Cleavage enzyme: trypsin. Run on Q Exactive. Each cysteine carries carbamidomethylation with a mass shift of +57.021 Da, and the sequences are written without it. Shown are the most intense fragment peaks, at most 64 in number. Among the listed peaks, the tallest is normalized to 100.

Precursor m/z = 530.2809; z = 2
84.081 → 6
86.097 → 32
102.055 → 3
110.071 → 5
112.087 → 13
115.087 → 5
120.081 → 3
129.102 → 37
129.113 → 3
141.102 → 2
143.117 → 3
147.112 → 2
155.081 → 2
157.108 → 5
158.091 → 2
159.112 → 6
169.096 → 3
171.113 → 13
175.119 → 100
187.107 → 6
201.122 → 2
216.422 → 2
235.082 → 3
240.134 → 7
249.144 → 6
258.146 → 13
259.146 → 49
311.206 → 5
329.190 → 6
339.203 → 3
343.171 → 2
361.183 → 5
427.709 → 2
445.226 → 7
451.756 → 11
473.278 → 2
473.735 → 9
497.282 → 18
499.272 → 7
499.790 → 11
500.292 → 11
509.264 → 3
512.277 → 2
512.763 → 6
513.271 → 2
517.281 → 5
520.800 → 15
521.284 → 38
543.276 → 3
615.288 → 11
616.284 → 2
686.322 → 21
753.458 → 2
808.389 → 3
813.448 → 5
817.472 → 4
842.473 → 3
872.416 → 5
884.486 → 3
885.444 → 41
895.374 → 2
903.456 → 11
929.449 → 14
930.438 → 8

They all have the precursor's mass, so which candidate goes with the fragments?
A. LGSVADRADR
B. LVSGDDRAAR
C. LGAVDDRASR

LGSVADRADR, labeled A.

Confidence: 99%
Labelled peaks:
| m/z | ion |
|---|---|
| 175.119 | y1 |
| 361.183 | y3 |
| 517.281 | y4 |
| 445.226 | y8++ |
| 473.735 | y9++ |
| 171.113 | b2 |
| 258.146 | b3 |
| 543.276 | b6 |
| 885.444 | b9 |
| 157.108 | y1-H2O |
| 158.091 | y1-NH3 |
| 343.171 | y3-H2O |
| 499.272 | y4-H2O |
| 615.288 | y5-NH3 |
| 686.322 | y6-NH3 |
| 872.416 | y8-NH3 |
| 929.449 | y9-NH3 |
| 240.134 | b3-H2O |
| 339.203 | b4-H2O |
| 143.117 | a2 |
| 159.112 | int(SV-CO) |
| 169.096 | int(SV-H2O) |
| 187.107 | int(SV) |
| 86.097 | imm L/I |
| 112.087 | imm R-NH3 |
| 129.113 | imm R |